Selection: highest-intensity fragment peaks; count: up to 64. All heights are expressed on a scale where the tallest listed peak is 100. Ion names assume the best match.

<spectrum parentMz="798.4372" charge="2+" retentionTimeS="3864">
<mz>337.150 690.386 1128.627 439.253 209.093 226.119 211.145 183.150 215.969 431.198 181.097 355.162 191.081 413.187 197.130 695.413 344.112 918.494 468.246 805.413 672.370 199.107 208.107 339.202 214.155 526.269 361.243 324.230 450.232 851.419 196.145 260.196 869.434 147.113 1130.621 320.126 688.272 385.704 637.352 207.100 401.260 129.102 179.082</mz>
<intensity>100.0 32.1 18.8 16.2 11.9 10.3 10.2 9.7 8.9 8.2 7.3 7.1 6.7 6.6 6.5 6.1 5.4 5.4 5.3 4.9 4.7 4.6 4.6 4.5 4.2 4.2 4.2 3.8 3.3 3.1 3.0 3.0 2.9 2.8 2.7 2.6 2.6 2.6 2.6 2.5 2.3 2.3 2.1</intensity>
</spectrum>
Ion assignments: {"147.11": "y1 +K", "260.20": "y2 +I", "361.24": "y3 +T", "690.39": "y6 +PTM", "805.41": "y7 +D", "918.49": "y8 +L", "1128.63": "y10 +PL", "355.16": "b3 +EPQ", "468.25": "b4 +L", "129.10": "y1-H2O", "672.37": "y6-H2O", "209.09": "b2-H2O", "337.15": "b3-H2O", "450.23": "b4-H2O", "199.11": "a2", "183.15": "internal-LP-CO", "211.15": "internal-LP", "226.12": "internal-PQ", "324.23": "internal-LPL", "339.20": "internal-PQL", "431.20": "internal-PTMT", "439.25": "internal-PLLD", "637.35": "internal-PLLDPT"}
Rank 1: EPQLPLLDPTMTIK
P(correct): 0.99
Mods: none
Molecular formula: C72H122N16O22S
Cleavages seen: 8 of 13
From protein: Hydrophobin (NFIA_099820, A1DBV6)
Protein positions: 29-42
Precursor neutral mass: 1594.860 Da
Residues whose order the peaks leave open: E1-Q3, P5-L6, P9-M11

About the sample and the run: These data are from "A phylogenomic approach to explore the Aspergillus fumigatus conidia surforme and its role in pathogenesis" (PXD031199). Sample details: material: conidial surface peptides (trypsin shaving); medium: potato dextrose agar. Digestion of the proteins employed trypsin. Mass spectrometer used: Q Exactive HF.